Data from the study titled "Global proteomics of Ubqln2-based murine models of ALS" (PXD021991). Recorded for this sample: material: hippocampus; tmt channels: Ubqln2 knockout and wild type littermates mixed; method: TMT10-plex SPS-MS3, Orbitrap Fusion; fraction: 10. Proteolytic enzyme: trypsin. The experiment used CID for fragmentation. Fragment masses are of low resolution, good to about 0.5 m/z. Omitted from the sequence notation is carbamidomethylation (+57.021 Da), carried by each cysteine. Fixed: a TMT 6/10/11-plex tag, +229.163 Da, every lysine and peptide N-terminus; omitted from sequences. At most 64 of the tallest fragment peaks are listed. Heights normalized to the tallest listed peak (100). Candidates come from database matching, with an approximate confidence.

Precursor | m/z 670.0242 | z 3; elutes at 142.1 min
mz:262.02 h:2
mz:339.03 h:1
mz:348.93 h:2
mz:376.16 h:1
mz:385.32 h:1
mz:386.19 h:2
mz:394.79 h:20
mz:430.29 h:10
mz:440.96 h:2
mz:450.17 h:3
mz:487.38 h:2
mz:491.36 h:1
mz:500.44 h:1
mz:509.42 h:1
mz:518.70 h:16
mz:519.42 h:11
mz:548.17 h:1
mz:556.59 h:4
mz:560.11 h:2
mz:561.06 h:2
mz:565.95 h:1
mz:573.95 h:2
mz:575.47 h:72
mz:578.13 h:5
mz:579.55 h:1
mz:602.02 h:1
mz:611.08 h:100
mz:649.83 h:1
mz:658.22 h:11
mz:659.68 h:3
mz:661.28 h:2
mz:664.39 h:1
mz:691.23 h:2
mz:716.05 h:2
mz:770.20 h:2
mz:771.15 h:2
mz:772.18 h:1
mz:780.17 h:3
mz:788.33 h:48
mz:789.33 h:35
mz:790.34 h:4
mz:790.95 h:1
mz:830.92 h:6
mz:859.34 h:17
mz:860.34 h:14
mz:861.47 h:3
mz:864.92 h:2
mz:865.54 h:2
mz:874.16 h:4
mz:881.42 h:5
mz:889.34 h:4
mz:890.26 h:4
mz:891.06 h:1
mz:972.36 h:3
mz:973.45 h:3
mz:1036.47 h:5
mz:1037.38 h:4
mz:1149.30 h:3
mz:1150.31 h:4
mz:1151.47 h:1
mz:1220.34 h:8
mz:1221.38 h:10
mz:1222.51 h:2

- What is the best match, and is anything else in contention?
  {"SQEVTDFLAPLQTSSR": "almost certain"}

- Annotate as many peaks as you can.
  262.02 is y2+ | 450.17 is y4+ | 578.13 is y5+ | 788.33 is y7+ | 394.79 is y7++ | 859.34 is y8+ | 430.29 is y8++ | 972.36 is y9+ | 889.34 is b6+ | 1036.47 is b7+ | 518.70 is b7++ | 575.47 is b8++ | 611.08 is b9++ | 864.92 is b14-H2O++